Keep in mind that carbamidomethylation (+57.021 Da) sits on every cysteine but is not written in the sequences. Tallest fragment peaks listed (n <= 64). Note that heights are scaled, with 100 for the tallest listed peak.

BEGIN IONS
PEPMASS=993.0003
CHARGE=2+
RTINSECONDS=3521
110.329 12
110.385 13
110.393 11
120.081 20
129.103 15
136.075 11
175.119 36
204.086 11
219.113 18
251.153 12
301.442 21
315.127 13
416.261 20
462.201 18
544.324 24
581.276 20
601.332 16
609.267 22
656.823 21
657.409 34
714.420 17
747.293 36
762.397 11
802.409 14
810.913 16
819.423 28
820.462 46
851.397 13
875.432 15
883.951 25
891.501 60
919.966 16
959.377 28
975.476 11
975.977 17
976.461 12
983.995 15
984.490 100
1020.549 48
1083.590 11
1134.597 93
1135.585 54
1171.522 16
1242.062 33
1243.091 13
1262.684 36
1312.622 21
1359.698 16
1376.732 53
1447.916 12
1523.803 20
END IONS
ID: FAENFNKNEAYLQQLR (confident, 99%)
Elemental formula: C89H133N25O27
Mass error: +2.9 ppm
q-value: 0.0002
From protein: H-2 class II histocompatibility antigen, E-S beta chain isoform X1 (mhc2d4b, A0A1L1QZR0)
Protein positions: 71-86
Organism: Danio rerio
Observed mass: 1983.986 Da
Peak labels:
| m/z | ion |
|---|---|
| 120.081 | imm. F |
| 136.075 | imm. Y |
| 175.119 | y1 |
| 219.113 | b2 |
| 416.261 | y3 |
| 462.201 | b4 |
| 544.324 | y4 |
| 581.276 | a5 |
| 609.267 | b5 |
| 657.409 | y5 |
| 762.397 | y12(2+) |
| 810.913 | y13-NH3(2+) |
| 819.423 | y13(2+) |
| 820.462 | y6 |
| 851.397 | b7 |
| 875.432 | y14-NH3(2+) |
| 883.951 | y14(2+) |
| 891.501 | y7 |
| 983.995 | parent-H2O(2+) |
| 984.490 | parent-NH3(2+) |
| 1020.549 | y8 |
| 1134.597 | y9 |
| 1262.684 | y10 |
| 1359.698 | y11-NH3 |
| 1376.732 | y11 |
| 1523.803 | y12 |

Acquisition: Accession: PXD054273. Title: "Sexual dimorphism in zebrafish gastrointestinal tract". Taxonomy: Danio rerio. Sample conditions: material: gastrointestinal tract. The digest was prepared with trypsin. Instrument = Q Exactive HF; fragmentation = HCD.